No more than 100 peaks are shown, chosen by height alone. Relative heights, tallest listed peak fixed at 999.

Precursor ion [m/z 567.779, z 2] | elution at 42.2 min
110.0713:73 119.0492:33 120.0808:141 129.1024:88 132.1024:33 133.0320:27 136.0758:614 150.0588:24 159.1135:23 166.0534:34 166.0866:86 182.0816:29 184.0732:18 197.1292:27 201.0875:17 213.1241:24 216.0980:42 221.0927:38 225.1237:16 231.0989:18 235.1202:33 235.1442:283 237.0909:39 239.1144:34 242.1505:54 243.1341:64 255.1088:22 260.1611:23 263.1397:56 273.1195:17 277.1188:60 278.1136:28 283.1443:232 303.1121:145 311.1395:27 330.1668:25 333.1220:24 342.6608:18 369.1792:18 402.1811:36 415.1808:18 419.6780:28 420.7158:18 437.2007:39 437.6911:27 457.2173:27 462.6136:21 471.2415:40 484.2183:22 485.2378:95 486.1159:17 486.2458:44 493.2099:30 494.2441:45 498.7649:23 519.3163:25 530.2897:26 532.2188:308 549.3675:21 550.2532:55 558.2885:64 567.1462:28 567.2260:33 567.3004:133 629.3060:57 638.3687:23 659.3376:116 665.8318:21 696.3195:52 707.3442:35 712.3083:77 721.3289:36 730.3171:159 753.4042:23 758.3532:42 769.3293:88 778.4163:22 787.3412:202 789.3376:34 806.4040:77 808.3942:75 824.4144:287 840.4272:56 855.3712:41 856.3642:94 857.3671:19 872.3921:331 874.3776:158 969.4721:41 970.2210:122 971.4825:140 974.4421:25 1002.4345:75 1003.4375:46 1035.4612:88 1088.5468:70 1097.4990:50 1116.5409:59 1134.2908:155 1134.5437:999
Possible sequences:
- YFKKASDEF, confident, 99%
PTMs: none
Matched intensity: 38%
Cleavages seen: 6 of 8
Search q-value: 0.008
Order taken from the database: K4-A5, S6-D7
Fragment matches:
1134.54	prec
136.08	imm(Y)
824.41	y7
283.14	a2
120.08	imm(F)
971.48	y8
485.24	b8^2
166.09	y1
806.40	y7-H2O
277.12	y2-H2O
840.43	b7
696.32	y6
969.47	b8
311.14	b2
638.37	b5
420.72	b7^2
Likely co-fragmented peptide: VYNENLVHM(ox), charge 2, m/z 567.77; its peaks: y1 166.05, b2 263.14, y2 303.11, y3 402.18, y5 629.31, y6 758.35, y7 872.39, y8 1035.46

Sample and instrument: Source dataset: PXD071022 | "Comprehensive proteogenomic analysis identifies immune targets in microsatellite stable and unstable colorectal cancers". The sample was sourced from Homo sapiens. The sample: material: primary tumor tissue (large intestine); clinical group: colorectal adenocarcinoma; extract: HLA class I peptides (W6/32 immunoprecipitation). The workflow contained no protease digestion step. The experiment used Orbitrap Ascend as its mass spectrometer.